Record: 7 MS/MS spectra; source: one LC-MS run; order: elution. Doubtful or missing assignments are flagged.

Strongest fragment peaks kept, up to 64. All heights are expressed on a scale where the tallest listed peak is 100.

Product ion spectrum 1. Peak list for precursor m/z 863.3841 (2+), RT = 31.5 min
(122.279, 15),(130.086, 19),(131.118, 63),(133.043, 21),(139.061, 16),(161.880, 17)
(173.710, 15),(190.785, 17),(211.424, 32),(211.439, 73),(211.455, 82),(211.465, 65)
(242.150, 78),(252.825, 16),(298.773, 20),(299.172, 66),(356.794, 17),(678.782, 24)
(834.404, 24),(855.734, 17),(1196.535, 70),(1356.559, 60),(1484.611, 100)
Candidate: LQGAC[Carbamidomethyl]GSC[Carbamidomethyl]PS[Formyl]STMTLK [10%] / LQGAC[Carbamidomethyl]GSC[Carbamidomethyl]PSS[Formyl]TMTLK [10%] / LQGAC[Carbamidomethyl]GS[Formyl]C[Carbamidomethyl]PSSTMTLK [10%] / LQGAC[Carbamidomethyl]GSC[Carbamidomethyl]PSSTMT[Formyl]LK [5%]
The site of the modification is ambiguous.
Peak identities, taking the likeliest candidate: 1484.611 -> y(14), 242.150 -> b(2), 1196.535 -> y(11), 299.172 -> b(3), 1356.559 -> y(12), 678.782 -> y(12) 2+, 133.043 -> immonium C(cam), 130.086 -> y(1)-NH3

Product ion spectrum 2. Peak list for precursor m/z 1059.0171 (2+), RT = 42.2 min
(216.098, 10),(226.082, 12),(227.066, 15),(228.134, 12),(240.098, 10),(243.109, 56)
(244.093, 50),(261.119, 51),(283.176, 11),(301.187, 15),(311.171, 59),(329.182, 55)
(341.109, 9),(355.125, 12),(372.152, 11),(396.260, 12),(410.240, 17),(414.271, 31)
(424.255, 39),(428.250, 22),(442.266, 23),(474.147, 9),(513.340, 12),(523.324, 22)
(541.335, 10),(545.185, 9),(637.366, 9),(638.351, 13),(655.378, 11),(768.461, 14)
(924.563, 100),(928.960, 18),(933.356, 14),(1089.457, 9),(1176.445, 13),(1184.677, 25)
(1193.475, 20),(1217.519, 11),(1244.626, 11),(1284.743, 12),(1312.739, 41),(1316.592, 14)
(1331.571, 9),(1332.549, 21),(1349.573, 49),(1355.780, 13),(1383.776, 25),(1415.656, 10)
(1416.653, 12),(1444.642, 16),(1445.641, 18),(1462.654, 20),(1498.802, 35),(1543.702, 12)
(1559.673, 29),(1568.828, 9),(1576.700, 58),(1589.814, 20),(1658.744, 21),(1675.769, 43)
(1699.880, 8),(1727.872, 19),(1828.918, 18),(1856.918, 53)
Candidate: LGGTIVNIRPYQADS[Formyl]NEQN [85%]
PTMs: formylation on S15
Peak identities: 924.563 -> b(9), 311.171 -> b(4)-H2O, 1576.700 -> y(13), 243.109 -> y(2)-H2O, 329.182 -> b(4), 1856.918 -> b(17), 261.119 -> y(2), 244.093 -> y(2)-NH3, 1349.573 -> y(11), 1675.769 -> y(14), 1312.739 -> b(12), 424.255 -> b(5)-H2O, 1498.802 -> b(14), 414.271 -> a(5), 1559.673 -> y(13)-NH3, 1383.776 -> b(13), 1184.677 -> b(11), 442.266 -> b(5), 428.250 -> internal TIVN, 523.324 -> b(6)-H2O, 1658.744 -> y(14)-NH3, 1332.549 -> y(11)-NH3, 1193.475 -> y(10), 1462.654 -> y(12), 1727.872 -> b(16), 1445.641 -> y(12)-NH3, 1828.918 -> a(17), 928.960 -> b(17) 2+, 1444.642 -> y(12)-H2O, 301.187 -> a(4), 768.461 -> b(8), 933.356 -> y(8), 638.351 -> b(7)-NH3, 1176.445 -> y(10)-NH3, 1355.780 -> a(13), 513.340 -> a(6), 228.134 -> b(3), 1284.743 -> a(12), 372.152 -> y(3)-H2O, 655.378 -> b(7), 541.335 -> b(6), 216.098 -> internal GGT, 637.366 -> b(7)-H2O, 1331.571 -> y(11)-H2O, 474.147 -> internal DS[Formyl]NE, 1699.880 -> a(16)

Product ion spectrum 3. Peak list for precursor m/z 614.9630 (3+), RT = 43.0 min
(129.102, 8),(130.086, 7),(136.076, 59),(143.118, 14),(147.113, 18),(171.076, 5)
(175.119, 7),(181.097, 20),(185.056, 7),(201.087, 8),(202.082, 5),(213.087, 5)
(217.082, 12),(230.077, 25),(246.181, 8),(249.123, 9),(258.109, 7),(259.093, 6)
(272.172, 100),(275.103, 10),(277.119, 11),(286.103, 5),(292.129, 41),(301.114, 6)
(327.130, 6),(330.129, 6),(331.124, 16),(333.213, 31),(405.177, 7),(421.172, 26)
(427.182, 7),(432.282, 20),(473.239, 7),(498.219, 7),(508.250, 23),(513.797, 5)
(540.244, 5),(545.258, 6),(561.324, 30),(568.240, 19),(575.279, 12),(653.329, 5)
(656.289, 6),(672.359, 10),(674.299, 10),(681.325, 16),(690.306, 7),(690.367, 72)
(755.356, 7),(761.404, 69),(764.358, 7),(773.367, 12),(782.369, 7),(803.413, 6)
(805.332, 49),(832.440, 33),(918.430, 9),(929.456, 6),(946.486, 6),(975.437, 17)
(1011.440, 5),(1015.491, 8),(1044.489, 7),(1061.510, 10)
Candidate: YQEFLTN[Deamidated]NAAEEVSVK [85%] / YQEFLTNN[Deamidated]AAEEVSVK [15%]
The site of the modification is ambiguous.
PTMs: deamidation on N7
Peak identities, taking the likeliest candidate: 690.367 -> y(6), 761.404 -> y(7), 136.076 -> immonium Y, 292.129 -> b(2), 832.440 -> y(8), 333.213 -> y(3), 561.324 -> y(5), 421.172 -> b(3), 230.077 -> internal N[Deamidated]N, 432.282 -> y(4), 568.240 -> b(4), 147.113 -> y(1), 681.325 -> b(5), 331.124 -> internal TN[Deamidated]N, 217.082 -> internal TN[Deamidated], 277.119 -> internal EF, 672.359 -> y(6)-H2O, 275.103 -> b(2)-NH3, 1061.510 -> y(10), 249.123 -> internal EF-CO, 201.087 -> internal AE, 246.181 -> y(2), 129.102 -> y(1)-H2O, 782.369 -> b(6), 130.086 -> y(1)-NH3, 1044.489 -> y(10)-NH3, 764.358 -> b(6)-H2O, 258.109 -> internal QE, 405.177 -> internal QEF, 301.114 -> internal N[Deamidated]NA, 946.486 -> y(9), 330.129 -> internal AEE, 259.093 -> internal EE, 929.456 -> y(9)-NH3, 202.082 -> internal N[Deamidated]N-CO, 653.329 -> a(5), 540.244 -> a(4), 1011.440 -> b(8)

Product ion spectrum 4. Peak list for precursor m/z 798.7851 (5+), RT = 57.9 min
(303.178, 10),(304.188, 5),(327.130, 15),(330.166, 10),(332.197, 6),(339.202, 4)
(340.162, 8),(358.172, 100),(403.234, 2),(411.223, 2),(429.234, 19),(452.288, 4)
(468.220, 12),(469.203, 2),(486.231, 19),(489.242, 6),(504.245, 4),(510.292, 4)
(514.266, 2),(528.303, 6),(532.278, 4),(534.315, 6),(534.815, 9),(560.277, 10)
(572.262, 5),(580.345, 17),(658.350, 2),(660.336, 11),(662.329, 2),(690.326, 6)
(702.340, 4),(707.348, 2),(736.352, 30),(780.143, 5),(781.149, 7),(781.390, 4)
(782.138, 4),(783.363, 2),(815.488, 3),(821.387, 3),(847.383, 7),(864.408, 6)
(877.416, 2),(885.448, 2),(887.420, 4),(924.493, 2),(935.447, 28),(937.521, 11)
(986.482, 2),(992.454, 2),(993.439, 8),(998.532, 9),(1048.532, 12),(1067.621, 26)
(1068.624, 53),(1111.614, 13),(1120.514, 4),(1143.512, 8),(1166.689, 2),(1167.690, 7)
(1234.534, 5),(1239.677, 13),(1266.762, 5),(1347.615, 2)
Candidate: ALTDNAQSLVN[Deamidated]GAAQAVYN[Deamidated]KFPYTTQTQGNNFAADQR [35%] / ALTDNAQSLVN[Deamidated]GAAQ[Deamidated]AVYNKFPYTTQTQGNNFAADQR [5%] / ALTDNAQSLVN[Deamidated]GAAQAVYNKFPYTTQ[Deamidated]TQGNNFAADQR [5%]
The site of the modification is ambiguous.
Peak identities, taking the likeliest candidate: 468.220 -> y(8) 2+, 560.277 -> y(5), 303.178 -> y(2), 489.242 -> y(4), 690.326 -> y(6)-NH3, 1120.514 -> y(10), 821.387 -> y(7), 992.454 -> y(9), 783.363 -> b(8)-H2O, 707.348 -> y(6)

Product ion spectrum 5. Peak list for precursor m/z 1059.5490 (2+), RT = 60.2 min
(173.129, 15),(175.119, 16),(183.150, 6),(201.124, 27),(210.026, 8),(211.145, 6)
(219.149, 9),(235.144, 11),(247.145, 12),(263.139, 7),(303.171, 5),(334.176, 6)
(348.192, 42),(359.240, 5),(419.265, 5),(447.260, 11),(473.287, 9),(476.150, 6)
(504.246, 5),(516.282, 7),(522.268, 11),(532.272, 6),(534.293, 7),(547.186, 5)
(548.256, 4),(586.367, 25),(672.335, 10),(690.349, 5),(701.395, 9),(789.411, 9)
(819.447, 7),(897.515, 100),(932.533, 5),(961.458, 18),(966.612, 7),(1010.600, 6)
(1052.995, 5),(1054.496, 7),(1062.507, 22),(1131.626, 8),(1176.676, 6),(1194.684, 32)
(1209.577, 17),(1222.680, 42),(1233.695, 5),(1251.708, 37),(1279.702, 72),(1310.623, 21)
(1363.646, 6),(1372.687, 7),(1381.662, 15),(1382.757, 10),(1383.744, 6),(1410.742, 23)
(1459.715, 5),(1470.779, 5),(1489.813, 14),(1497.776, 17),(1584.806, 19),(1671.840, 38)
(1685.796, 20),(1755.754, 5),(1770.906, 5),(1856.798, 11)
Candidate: TVFVSSSMGPS[Formyl]IPVDINALR [70%] / TVFVSSS[Formyl]MGPSIPVDINALR [10%]
The site of the modification is ambiguous.
Peak identities, taking the likeliest candidate: 897.515 -> y(8), 1279.702 -> y(12), 348.192 -> b(3), 1222.680 -> y(11), 1671.840 -> y(16), 201.124 -> b(2), 586.367 -> y(5), 1410.742 -> y(13), 1584.806 -> y(15), 1497.776 -> y(14), 175.119 -> y(1), 173.129 -> a(2), 247.145 -> internal VF, 447.260 -> b(4), 219.149 -> internal VF-CO, 701.395 -> y(6), 473.287 -> y(4), 516.282 -> b(5)-H2O, 534.293 -> b(5), 1010.600 -> y(9), 183.150 -> internal IP-CO, 334.176 -> internal FVS, 211.145 -> internal IP, 690.349 -> b(7)-H2O, 359.240 -> y(3), 1770.906 -> y(17), 419.265 -> a(4)

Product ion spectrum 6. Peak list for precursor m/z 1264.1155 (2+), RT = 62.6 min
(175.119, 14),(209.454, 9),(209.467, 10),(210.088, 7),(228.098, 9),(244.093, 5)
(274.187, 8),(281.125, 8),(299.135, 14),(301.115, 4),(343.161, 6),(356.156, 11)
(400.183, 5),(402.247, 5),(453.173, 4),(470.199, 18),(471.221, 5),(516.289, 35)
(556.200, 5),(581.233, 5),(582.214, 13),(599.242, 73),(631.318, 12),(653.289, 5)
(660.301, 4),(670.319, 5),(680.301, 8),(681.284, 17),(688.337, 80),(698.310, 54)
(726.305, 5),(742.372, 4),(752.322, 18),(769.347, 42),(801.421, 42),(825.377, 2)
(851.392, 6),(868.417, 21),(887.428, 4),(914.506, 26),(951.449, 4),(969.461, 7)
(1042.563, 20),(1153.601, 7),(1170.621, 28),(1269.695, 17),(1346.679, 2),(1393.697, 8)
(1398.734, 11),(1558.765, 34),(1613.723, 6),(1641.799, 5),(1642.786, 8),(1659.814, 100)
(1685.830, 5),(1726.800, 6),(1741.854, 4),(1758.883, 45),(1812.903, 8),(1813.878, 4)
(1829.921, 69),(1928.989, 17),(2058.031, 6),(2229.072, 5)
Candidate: [Delta:H(2)C(2)]-NSAGNEVAVTC[Carbamidomethyl]EVQQLLGDNQVR [55%]
Peak identities: 1659.814 -> y(14), 688.337 -> y(6), 599.242 -> b(6), 1829.921 -> y(16), 698.310 -> b(7), 1758.883 -> y(15), 769.347 -> b(8), 801.421 -> y(7), 516.289 -> y(4), 1558.765 -> y(13), 1170.621 -> y(10), 914.506 -> y(8), 868.417 -> b(9), 1042.563 -> y(9), 470.199 -> b(5), 752.322 -> b(8)-NH3, 1269.695 -> y(11), 681.284 -> b(7)-NH3, 1928.989 -> y(17), 299.135 -> b(3), 175.119 -> y(1), 582.214 -> b(6)-NH3, 631.318 -> y(5), 356.156 -> b(4), 1398.734 -> y(12), 228.098 -> b(2), 274.187 -> y(2), 1642.786 -> y(14)-NH3, 281.125 -> b(3)-H2O, 1812.903 -> y(16)-NH3, 680.301 -> b(7)-H2O, 210.088 -> b(2)-H2O, 1153.601 -> y(10)-NH3, 969.461 -> b(10), 1613.723 -> b(15), 2058.031 -> y(18), 1726.800 -> b(16), 851.392 -> b(9)-NH3, 343.161 -> internal NEV, 670.319 -> a(7), 400.183 -> internal GNEV, 244.093 -> internal NE, 402.247 -> y(3), 581.233 -> b(6)-H2O, 1641.799 -> y(14)-H2O, 453.173 -> b(5)-NH3, 1741.854 -> y(15)-NH3, 301.115 -> internal GNE, 951.449 -> b(10)-H2O

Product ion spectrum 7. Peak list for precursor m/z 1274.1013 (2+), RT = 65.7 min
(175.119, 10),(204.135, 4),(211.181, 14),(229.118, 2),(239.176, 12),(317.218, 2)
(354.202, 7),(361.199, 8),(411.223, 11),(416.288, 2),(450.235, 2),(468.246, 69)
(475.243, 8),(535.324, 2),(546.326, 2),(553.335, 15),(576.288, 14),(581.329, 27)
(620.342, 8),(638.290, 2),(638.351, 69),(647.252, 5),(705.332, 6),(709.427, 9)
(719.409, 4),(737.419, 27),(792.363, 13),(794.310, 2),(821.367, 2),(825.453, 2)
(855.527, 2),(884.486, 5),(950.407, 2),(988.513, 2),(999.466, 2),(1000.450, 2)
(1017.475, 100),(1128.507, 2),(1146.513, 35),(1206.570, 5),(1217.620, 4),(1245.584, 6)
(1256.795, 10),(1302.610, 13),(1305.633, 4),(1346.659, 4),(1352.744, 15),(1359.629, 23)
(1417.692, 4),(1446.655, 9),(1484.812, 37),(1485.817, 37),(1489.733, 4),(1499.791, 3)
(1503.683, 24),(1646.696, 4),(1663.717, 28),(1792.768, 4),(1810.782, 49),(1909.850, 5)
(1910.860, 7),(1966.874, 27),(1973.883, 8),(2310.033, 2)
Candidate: [Delta:H(2)C(2)]-VLDGGIGVFC[Carbamidomethyl]GSGGVEPQSETNWR [90%]
PTMs: an acetaldehyde adduct on the N-terminus and carbamidomethylation on C10
Peak identities: 1017.475 -> y(8), 638.351 -> b(7), 468.246 -> b(5), 1810.782 -> y(16), 1146.513 -> y(9), 1663.717 -> y(15), 581.329 -> b(6), 1966.874 -> y(18), 737.419 -> b(8), 1503.683 -> y(14), 1359.629 -> y(12), 553.335 -> a(6), 211.181 -> a(2), 576.288 -> y(4), 792.363 -> y(6), 1302.610 -> b(14), 239.176 -> b(2), 411.223 -> b(4), 175.119 -> y(1), 1446.655 -> y(13), 709.427 -> a(8), 475.243 -> y(3), 620.342 -> b(7)-H2O, 361.199 -> y(2), 354.202 -> b(3), 1910.860 -> y(17) 13C, 1245.584 -> b(13), 705.332 -> y(5), 884.486 -> b(9), 1909.850 -> y(17), 719.409 -> b(8)-H2O, 1792.768 -> y(16)-H2O, 1646.696 -> y(15)-NH3, 1000.450 -> y(8)-NH3, 999.466 -> y(8)-H2O, 1128.507 -> y(9)-H2O, 229.118 -> internal LD, 450.235 -> b(5)-H2O

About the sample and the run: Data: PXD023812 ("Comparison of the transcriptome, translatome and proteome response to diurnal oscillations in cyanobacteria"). Sample origin: Synechocystis sp. PCC 6803 substr. GT-I. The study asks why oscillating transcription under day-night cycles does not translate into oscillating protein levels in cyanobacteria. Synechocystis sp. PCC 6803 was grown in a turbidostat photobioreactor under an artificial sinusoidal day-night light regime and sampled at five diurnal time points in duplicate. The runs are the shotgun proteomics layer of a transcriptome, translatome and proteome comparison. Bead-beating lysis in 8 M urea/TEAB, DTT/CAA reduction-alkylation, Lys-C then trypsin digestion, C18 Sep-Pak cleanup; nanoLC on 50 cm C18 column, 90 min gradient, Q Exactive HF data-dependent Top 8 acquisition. Experimental condition: strain: PCC 6803 substrain GT-I; material: cells; medium: BG-11; setting: turbidostat photobioreactor, artificial day-night light regime, 7% CO2. The protease used was trypsin. MS instrument: Q Exactive HF | fragmentation: HCD.